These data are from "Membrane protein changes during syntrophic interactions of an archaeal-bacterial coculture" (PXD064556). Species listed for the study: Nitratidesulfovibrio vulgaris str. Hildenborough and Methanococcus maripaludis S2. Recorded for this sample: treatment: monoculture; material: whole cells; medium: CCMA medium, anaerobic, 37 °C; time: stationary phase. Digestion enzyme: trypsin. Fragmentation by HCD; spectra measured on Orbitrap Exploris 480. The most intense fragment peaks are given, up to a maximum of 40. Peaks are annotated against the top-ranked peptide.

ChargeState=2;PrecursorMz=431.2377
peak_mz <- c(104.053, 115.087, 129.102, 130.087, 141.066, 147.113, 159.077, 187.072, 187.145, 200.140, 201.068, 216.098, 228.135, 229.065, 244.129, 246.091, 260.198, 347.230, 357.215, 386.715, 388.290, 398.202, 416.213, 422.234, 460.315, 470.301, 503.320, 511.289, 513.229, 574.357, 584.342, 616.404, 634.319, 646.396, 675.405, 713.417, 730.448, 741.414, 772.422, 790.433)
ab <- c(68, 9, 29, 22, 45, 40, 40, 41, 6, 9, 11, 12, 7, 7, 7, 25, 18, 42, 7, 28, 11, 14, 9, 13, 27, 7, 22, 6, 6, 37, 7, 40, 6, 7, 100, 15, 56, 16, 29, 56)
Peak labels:
ion	m/z
y6	675.405
y7	790.433
y3	347.230
b2	187.072
y1	147.113
a2	159.077
y5	574.357
y7-H2O	772.422
y1-H2O	129.102
y7-H2O++	386.715
y4	460.315
y1-NH3	130.087
y2	260.198
p-H2O++	422.234
internal TN	216.098
internal TNIS	416.213
internal NI-CO	200.140
internal NI	228.135
Candidates:
* ADTNISIK 99%
Precursor error: +0.6 ppm
Share of listed intensity explained: 58%
Cleavages seen: 7 of 7
From protein: Aspartyl/glutamyl-tRNA(Asn/Gln) amidotransferase subunit B (gatB, P61350)
Protein positions: 182-189
Protein's organism: Methanococcus maripaludis
Neutral mass: 860.461 Da
Order not fixed by the main ion series: none